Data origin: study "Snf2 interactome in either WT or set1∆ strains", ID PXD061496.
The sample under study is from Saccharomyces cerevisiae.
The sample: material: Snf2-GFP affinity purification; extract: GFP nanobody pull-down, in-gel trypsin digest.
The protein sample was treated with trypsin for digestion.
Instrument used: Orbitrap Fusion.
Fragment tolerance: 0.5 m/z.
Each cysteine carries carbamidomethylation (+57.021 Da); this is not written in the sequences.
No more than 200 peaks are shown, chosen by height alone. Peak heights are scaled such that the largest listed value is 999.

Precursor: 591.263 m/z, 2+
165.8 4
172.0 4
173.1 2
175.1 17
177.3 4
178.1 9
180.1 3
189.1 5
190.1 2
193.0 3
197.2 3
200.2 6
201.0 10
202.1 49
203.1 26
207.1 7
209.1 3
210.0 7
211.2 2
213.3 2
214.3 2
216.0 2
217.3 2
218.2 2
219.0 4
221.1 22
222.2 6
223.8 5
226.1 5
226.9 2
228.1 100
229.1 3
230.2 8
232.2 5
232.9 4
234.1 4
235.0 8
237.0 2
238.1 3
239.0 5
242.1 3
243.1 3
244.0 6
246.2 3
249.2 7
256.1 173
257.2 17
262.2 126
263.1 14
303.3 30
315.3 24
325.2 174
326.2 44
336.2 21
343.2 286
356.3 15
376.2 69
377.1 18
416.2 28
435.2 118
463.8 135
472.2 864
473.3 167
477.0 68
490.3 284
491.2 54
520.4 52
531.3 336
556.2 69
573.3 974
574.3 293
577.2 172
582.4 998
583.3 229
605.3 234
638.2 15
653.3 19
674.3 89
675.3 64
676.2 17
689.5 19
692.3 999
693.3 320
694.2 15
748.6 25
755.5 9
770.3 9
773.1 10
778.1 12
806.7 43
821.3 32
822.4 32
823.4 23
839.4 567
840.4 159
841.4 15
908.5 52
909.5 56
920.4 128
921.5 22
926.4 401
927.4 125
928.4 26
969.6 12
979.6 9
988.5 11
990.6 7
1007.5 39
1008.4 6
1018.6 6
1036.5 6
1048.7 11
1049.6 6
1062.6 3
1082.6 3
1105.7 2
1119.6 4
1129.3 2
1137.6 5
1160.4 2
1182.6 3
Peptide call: [+27.9949]-NISFSDNNSR (90%)
Mods: formylation on the N-terminus | Formula: C47H72N16O20 | Calculated mass: 1180.5109 Da | Explained intensity: 68% | Cleavages seen: 8 of 9 | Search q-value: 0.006 | From protein: SWI/SNF chromatin-remodeling complex subunit SWI1 (SWI1, P09547) | Position in protein: 927-936 | Species: Saccharomyces cerevisiae | Measured neutral mass: 1180.511 Da | Residues whose order the peaks leave open: D6-N7
Fragment matches:
228.1: a2
256.1: b2
262.2: y2
303.3: y5 2+
315.3: a3
325.2: b3-H2O
343.2: b3
376.2: y3
377.1: y3 M+1
463.8: y8 2+
472.2: b4-H2O
490.3: y4 or b4
520.4: y9 2+
577.2: b5
582.4: precursor-H2O 2+
605.3: y5
674.3: b6-H2O or y6-H2O
692.3: y6
693.3: y6 M+1
821.3: y7-H2O
839.4: y7
840.4: y7 M+1
908.5: y8-H2O
909.5: y8-NH3
920.4: b8
921.5: b8 M+1
926.4: y8
927.4: y8 M+1
1007.5: b9
1008.4: b9 M+1